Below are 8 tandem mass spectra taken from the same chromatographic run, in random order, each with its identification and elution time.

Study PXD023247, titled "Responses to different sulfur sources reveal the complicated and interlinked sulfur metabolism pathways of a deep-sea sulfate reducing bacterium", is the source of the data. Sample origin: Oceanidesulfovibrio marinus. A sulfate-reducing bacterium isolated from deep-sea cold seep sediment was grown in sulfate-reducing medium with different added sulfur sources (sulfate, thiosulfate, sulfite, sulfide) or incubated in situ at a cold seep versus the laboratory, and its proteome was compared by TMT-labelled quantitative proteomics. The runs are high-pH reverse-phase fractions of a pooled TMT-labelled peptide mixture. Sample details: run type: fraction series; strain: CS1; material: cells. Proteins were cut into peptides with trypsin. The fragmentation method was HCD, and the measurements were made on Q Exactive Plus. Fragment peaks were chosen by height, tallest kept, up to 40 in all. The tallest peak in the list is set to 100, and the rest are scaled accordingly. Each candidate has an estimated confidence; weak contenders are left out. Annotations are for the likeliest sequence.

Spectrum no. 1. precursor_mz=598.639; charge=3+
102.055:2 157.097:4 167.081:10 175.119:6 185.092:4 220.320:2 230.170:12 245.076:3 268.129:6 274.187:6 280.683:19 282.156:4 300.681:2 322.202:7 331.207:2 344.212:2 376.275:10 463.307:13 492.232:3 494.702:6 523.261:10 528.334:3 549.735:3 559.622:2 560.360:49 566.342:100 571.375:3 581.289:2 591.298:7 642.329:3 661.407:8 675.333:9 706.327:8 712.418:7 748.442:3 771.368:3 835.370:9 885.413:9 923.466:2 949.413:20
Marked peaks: 102.055: immonium E, 157.097: internal PS-CO, 167.081: internal PS-H2O, 185.092: internal PS, 230.170: whole tag, 245.076: internal DE, 280.683: y(3)(2+), 322.202: y(4)-H2O(2+), 331.207: y(4)(2+), 376.275: y(1), 463.307: y(2), 492.232: b(2), 560.360: y(3), 591.298: b(3), 642.329: b(4)-CH4SO, 661.407: y(4), 706.327: b(4), 748.442: y(5), 771.368: b(5)-CH4SO, 835.370: b(5), 885.413: b(6)-CH4SO, 949.413: b(6)
Candidate peptides:
1. [+229.1629]-M[+15.9949]N[+0.9840]VDENPSTPSK[+229.1629] [confident, 99%]
tR = 16.9 min

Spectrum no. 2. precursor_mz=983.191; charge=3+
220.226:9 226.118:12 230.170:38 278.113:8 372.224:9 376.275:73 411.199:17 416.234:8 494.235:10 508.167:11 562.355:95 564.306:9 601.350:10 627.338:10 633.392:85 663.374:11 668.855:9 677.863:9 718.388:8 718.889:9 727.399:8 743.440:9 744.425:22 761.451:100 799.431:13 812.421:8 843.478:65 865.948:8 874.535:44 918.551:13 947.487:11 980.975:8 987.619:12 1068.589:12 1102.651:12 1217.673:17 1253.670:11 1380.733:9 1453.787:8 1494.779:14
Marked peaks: 226.118: internal PQ, 230.170: whole tag, 278.113: internal NY, 376.275: y(1), 411.199: internal PQGQ, 508.167: internal NYDD, 562.355: y(2), 601.350: internal NEK[+229.1629], 627.338: b(9)(2+), 633.392: y(3), 668.855: b(10)-H2O(2+), 677.863: b(10)(2+), 718.388: b(11)-H2O(2+), 718.889: b(11)-NH3(2+), 727.399: b(11)(2+), 743.440: y(4)-H2O, 744.425: y(4)-NH3, 761.451: y(4), 843.478: b(5), 865.948: b(13)(2+), 874.535: y(5), 980.975: b(15)(2+), 987.619: y(6), 1068.589: b(7), 1102.651: y(7), 1217.673: y(8), 1253.670: b(9), 1380.733: y(9), 1453.787: b(11), 1494.779: y(10)
Candidate peptides:
1. LENEK[+229.1629]PQGQTVNYDDLIQAWK[+229.1629] [confident, 99%]
tR = 45.4 min

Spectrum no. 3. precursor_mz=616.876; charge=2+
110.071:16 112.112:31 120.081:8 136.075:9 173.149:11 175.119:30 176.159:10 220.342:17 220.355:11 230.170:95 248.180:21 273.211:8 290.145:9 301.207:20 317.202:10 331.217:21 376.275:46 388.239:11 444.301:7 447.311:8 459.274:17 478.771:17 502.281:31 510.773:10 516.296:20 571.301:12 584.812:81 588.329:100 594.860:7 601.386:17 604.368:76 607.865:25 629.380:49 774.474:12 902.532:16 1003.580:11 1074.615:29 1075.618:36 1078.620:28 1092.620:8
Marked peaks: 230.170: whole tag, 331.217: b(1), 376.275: y(1), 388.239: b(2), 459.274: b(3), 516.296: b(4), 601.386: a(5), 604.368: y(3), 607.865: parent-H2O(2+), 629.380: b(5), 774.474: y(5), 902.532: y(7)
Candidate peptides:
1. [+229.1629]-TGAGLPMK[+229.1629] [confident, 99%]
tR = 29.2 min

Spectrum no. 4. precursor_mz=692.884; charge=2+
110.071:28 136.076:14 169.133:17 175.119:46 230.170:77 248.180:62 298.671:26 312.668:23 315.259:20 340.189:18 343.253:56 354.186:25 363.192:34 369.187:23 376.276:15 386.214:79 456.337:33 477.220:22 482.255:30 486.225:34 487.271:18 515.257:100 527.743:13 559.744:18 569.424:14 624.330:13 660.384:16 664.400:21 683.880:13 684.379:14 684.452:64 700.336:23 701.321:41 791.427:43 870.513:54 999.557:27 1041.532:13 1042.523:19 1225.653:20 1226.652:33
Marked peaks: 175.119: y(1), 230.170: whole tag, 315.259: a(1), 343.253: b(1), 369.187: y(3)-NH3, 386.214: y(3), 456.337: b(2), 515.257: y(4), 569.424: b(3), 683.880: parent-H2O(2+), 684.379: parent-NH3(2+), 684.452: b(4), 701.321: y(6), 870.513: b(6), 999.557: b(7), 1042.523: y(9)
Candidate peptides:
1. [+229.1629]-LLLDAN[+0.9840]EPNR [confident, 99%]
tR = 35.7 min

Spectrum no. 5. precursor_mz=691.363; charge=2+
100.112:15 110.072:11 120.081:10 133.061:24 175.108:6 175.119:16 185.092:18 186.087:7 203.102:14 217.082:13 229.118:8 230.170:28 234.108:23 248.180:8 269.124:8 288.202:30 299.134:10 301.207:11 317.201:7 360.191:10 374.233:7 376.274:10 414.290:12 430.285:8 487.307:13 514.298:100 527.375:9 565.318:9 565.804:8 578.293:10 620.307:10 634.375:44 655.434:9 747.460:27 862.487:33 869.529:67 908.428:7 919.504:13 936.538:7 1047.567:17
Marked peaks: 120.081: immonium F, 133.061: y(1), 217.082: y(2)-NH3, 230.170: whole tag, 234.108: y(2), 317.201: b(1), 430.285: b(2), 487.307: b(3), 634.375: b(4), 747.460: b(5), 862.487: b(6), 919.504: b(7), 1047.567: b(8)
Candidate peptides:
1. [+229.1629]-SLGFLDGQTTN [confident, 99%]
tR = 41.9 min

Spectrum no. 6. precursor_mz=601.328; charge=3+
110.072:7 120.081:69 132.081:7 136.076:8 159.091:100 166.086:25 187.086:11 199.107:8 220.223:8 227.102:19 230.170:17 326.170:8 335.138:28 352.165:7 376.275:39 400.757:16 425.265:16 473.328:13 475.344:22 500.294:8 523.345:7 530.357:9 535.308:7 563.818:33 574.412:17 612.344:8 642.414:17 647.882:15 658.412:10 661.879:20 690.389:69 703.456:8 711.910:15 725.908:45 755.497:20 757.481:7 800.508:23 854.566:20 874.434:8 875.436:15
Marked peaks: 120.081: immonium F, 136.076: immonium Y, 159.091: immonium W, 166.086: y(1), 230.170: whole tag, 352.165: y(2), 425.265: b(3)(2+), 535.308: b(5)(2+), 563.818: b(6)(2+), 612.344: b(7)(2+), 661.879: b(8)(2+), 690.389: b(9)(2+), 725.908: b(10)(2+)
Candidate peptides:
1. [+229.1629]-FK[+229.1629]DGYGPVGAWF [confident, 99%]
tR = 54.3 min

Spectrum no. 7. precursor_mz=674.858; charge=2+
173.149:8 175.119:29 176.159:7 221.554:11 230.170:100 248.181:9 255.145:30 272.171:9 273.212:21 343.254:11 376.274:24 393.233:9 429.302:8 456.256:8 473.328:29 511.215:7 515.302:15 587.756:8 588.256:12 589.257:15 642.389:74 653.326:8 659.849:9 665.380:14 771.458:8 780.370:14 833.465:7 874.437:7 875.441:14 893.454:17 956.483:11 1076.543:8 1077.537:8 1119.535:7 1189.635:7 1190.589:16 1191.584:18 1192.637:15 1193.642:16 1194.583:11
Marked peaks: 175.119: y(1), 230.170: whole tag, 255.145: y(2)-NH3, 272.171: y(2), 393.233: b(1), 456.256: y(4), 780.370: b(5), 875.441: b(6)-H2O, 893.454: b(6), 956.483: y(9), 1077.537: b(8)
Candidate peptides:
1. [+229.1629]-YGENSLPSPR [confident, 99%]
tR = 21.5 min

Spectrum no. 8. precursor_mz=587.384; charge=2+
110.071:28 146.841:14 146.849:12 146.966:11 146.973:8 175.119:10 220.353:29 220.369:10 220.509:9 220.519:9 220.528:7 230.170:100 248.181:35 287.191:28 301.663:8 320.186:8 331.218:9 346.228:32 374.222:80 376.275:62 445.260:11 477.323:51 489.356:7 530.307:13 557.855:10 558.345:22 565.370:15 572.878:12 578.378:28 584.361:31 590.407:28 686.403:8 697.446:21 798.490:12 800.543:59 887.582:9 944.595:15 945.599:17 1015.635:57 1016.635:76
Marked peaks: 230.170: whole tag, 287.191: b(1), 346.228: a(2), 374.222: b(2), 376.275: y(1), 477.323: y(2), 578.378: parent-H2O(2+), 584.361: b(4), 590.407: y(3), 697.446: b(5), 798.490: b(6), 800.543: y(5), 887.582: y(6)
Candidate peptides:
1. [+229.1629]-GSPIITK[+229.1629] [probable, 95%]
tR = 27.5 min